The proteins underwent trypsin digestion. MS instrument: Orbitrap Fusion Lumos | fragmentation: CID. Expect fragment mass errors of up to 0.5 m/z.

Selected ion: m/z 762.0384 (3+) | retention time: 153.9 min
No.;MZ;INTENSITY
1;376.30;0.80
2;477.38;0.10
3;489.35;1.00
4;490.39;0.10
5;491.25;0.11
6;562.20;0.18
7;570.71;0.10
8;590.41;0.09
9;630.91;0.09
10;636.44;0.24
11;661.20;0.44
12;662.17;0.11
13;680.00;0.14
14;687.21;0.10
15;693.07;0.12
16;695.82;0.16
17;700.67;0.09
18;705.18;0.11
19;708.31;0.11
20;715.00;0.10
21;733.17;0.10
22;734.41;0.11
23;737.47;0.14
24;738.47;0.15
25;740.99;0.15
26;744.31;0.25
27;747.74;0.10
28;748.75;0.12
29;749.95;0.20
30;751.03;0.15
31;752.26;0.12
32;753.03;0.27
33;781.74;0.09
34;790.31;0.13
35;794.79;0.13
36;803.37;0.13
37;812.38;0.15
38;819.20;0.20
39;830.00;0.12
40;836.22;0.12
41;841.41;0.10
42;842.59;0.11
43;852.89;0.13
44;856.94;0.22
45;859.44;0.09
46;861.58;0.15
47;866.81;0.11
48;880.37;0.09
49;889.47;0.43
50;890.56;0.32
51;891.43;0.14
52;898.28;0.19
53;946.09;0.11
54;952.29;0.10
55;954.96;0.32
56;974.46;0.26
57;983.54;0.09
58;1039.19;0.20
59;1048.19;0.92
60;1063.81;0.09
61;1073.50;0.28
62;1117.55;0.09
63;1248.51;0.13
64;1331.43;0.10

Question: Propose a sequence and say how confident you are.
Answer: (ac)-M(ox)EGDAVEAIVEESETFIK(tmt)
Match probability: 99%
Other possibilities: none in contention

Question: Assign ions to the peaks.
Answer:
376.30 → y1
477.38 → y6^2+
489.35 → y2
490.39 → y2 iso1
491.25 → b4
562.20 → b5
636.44 → y3
661.20 → b6
662.17 → b6 iso1
737.47 → y4
790.31 → b7
812.38 → y12^2+
889.47 → b16-H2O^2+
946.09 → b17-H2O^2+ or y15-H2O^2+
954.96 → b17^2+ or y15^2+
974.46 → b9
983.54 → y16^2+
1048.19 → y17^2+
1073.50 → b10

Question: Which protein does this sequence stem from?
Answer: Transcriptional repressor CTCF (CTCF, P49711), residues 1 to 18.

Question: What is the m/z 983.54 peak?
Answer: At m/z 983.54: y16^2+, corresponding to the last 16 residues (GDAVEAIVEESETFIK), charge 2+.

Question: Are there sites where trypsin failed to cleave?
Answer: None.

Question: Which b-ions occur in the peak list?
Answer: b4, b5, b6, b7, b9 and b10.